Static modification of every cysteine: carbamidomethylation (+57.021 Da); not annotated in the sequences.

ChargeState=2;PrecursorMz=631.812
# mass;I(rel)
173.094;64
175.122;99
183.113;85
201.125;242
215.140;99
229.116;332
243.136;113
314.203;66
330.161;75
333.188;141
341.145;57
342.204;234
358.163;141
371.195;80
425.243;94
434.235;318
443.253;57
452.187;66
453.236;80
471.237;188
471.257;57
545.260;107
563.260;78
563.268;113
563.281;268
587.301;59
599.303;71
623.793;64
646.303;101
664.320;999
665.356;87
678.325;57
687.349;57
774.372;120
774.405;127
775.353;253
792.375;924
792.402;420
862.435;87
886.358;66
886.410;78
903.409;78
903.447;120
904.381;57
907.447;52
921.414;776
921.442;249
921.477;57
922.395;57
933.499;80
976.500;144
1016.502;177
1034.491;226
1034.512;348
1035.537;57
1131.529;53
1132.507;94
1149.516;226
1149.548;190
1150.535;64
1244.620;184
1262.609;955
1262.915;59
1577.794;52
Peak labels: y1 (175.122), y3 (333.188), y4 (434.235), y5 (563.281), y6 (664.320), y7 (792.375), y8 (921.414), y9 (1034.512), y10 (1149.548), b2 (229.116), b3 (342.204), b4 (471.237), b5 (599.303), y5-H2O (545.260), y6-H2O (646.303), y7-H2O (774.372), y7-NH3 (775.353), y8-H2O (903.409), y9-H2O (1016.502), y10-H2O (1131.529), y10-NH3 (1132.507), b4-H2O (453.236), a2 (201.125), a3 (314.203), a4 (443.253), internal-DLE (358.163), internal-LEQ (371.195)
Best match: LDLEQTETGTR, probability 0.99
PTMs: none
Chemical formula: C51H87N15O22
Explained intensity: 58%
Backbone bonds with an ion: 9 of 10
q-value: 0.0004
From protein: Aha1_N domain-containing protein (TASK_LOCUS4869, A0A0R3W4D2)
Order not fixed by the main ion series: G9-T10

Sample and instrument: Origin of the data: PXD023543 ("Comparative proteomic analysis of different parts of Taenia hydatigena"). Source species: Taenia hydatigena. enzyme=trypsin. Run on TripleTOF 5600.